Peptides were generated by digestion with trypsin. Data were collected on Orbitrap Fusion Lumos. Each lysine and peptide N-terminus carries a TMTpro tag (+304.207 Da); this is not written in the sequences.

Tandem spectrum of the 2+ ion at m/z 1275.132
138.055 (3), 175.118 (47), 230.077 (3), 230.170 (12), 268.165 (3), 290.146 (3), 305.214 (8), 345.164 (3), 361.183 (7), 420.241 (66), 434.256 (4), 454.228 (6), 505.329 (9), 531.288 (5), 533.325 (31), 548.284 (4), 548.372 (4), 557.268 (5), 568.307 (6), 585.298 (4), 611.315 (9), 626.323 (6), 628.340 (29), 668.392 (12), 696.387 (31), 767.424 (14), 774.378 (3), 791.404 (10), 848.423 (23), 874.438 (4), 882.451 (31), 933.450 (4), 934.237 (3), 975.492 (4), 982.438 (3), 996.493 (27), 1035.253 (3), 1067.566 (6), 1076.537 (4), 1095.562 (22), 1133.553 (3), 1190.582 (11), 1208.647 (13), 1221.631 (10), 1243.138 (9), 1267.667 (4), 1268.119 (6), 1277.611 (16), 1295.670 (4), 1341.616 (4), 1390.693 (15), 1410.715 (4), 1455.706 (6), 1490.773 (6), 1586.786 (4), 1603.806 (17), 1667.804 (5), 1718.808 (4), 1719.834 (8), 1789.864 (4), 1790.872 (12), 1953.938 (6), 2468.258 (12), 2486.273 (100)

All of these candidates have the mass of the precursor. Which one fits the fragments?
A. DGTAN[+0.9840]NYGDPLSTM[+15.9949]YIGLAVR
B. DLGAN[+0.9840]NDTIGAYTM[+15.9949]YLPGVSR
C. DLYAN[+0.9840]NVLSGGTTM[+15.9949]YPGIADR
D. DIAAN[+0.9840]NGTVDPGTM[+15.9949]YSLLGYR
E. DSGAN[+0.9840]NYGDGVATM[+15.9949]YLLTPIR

The answer is C, DLYAN[+0.9840]NVLSGGTTM[+15.9949]YPGIADR. b and y ion matches: 2 for A, 3 for B, 17 for C, 3 for D and 2 for E.

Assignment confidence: near certain, 99%
Assigned peaks:
175.12	y1
230.08	internal N[+0.9840]N
268.17	internal PGI
290.15	y2
305.21	cleaved tag
361.18	y3
420.24	b1
454.23	internal PGIAD
505.33	a2
531.29	y5
533.33	b2
611.32	y6-17
628.34	y6
668.39	a3
696.39	b3
767.42	b4
774.38	y7-17
791.40	y7
874.44	y8-64
882.45	b5
975.49	y9-64
996.49	b6
1067.57	a7
1076.54	y10-64
1095.56	b7
1133.55	y11-64
1190.58	y12-64
1208.65	b8
1277.61	y13-64
1295.67	b9
1341.62	y13
1390.69	y14-64
1603.81	y16-64
1667.80	y16
1789.86	y18-64